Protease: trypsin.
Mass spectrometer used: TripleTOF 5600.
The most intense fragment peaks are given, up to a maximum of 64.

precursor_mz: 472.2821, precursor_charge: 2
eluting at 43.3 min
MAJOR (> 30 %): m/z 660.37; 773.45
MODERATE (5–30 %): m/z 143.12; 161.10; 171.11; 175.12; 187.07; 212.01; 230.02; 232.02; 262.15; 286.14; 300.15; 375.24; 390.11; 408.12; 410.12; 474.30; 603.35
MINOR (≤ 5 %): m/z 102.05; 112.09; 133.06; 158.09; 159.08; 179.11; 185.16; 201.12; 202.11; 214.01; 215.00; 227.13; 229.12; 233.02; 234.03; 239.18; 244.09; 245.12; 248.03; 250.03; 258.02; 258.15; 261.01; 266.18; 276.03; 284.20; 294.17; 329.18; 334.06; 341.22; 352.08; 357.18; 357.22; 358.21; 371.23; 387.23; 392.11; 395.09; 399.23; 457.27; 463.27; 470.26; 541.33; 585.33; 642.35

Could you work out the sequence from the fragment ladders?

Converting the precursor at m/z 472.2821 (2+) to neutral mass gives 942.550 Da.

y series (read from the C-terminus; start 19.018, water plus a proton):
y1 175.12: +156.10 = R
y2 262.15: +87.03 = S
y3 375.24: +113.09 = L/I
y4 474.30: +99.06 = V
y5 603.35: +129.05 = E
y6 660.37: +57.02 = G
y7 773.45: +113.08 = L/I
MH+ minus the last y ion: 170.11 = possibly A + V, or G + L/I (order not shown)

b ions, from the N-terminus, starting at a proton (1.007):
b2 171.11: +170.10 = possibly A + V, or G + L/I (order not shown)
b3 284.20: +113.09 = L/I
b4 341.22: +57.02 = G
b5 470.26: +129.04 = E

So far the sequence reads [170.10 Da]LGEVLSR, with masses in place of the unread parts. L stands for leucine or isoleucine, which have the same mass.

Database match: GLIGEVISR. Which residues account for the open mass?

170.10 Da is GL, whose residues add up to 170.106.
Whole peptide: calculated 942.550 Da, measured 942.550.

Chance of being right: 99%
Interpreted peaks: 660.37 y(6), 773.45 y(7), 474.30 y(4), 143.12 a(2), 603.35 y(5), 375.24 y(3), 286.14 internal GEV, 171.11 b(2), 300.15 internal IGE, 175.12 y(1), 187.07 internal GE, 262.15 y(2), 245.12 y(2)-NH3, 387.23 y(7)^2, 642.35 y(6)-H2O, 358.21 y(3)-NH3, 284.20 b(3), 158.09 y(1)-NH3, 159.08 internal GE-CO, 229.12 internal EV, 463.27 parent-H2O^2, 357.22 y(3)-H2O, 102.05 imm. E, 341.22 b(4), 585.33 y(5)-H2O, 112.09 imm. R-NH3, 470.26 b(5), 457.27 y(4)-NH3